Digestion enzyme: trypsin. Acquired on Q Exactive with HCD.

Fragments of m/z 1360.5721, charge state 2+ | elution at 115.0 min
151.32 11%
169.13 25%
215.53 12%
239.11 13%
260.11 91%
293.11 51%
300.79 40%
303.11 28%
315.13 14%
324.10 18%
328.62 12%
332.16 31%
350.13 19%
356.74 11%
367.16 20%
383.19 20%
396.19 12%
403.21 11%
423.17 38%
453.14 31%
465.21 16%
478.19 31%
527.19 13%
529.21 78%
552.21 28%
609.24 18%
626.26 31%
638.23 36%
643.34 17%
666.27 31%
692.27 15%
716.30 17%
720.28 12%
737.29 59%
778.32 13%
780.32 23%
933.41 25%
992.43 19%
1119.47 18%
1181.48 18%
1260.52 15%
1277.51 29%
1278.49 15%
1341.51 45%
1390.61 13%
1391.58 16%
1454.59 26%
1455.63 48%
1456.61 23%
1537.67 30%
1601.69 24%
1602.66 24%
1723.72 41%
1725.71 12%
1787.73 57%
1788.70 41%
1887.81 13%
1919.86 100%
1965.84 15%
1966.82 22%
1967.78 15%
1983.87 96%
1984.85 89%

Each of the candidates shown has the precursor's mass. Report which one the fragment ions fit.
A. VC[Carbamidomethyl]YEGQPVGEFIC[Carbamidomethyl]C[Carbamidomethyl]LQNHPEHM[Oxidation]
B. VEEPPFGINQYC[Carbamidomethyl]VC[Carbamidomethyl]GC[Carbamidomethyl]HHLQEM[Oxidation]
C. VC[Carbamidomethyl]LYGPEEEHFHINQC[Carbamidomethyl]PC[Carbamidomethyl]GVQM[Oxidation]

A: VC[Carbamidomethyl]YEGQPVGEFIC[Carbamidomethyl]C[Carbamidomethyl]LQNHPEHM[Oxidation].

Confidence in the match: 99%
Fragment annotation: 239.11 [y2-CH4SO]; 260.11 [b2]; 293.11 [int YE]; 303.11 [y2]; 315.13 [int EGQ]; 324.10 [int C[Carbamidomethyl]Y]; 350.13 [int YEG]; 383.19 [int PVGE]; 423.17 [b3]; 453.14 [int C[Carbamidomethyl]YE]; 529.21 [y4]; 552.21 [b4]; 609.24 [b5]; 666.27 [y5]; 720.28 [b6-NH3]; 737.29 [b6]; 780.32 [y6]; 933.41 [b8]; 992.43 [y16^2]; 1119.47 [b10]; 1181.48 [y9]; 1277.51 [y10-CH4SO]; 1341.51 [y10]; 1390.61 [y11-CH4SO]; 1454.59 [y11]; 1537.67 [y12-CH4SO]; 1601.69 [y12]; 1723.72 [y14-CH4SO]; 1787.73 [y14]; 1919.86 [y16-CH4SO]; 1965.84 [y16-H2O]; 1966.82 [y16-NH3]; 1983.87 [y16]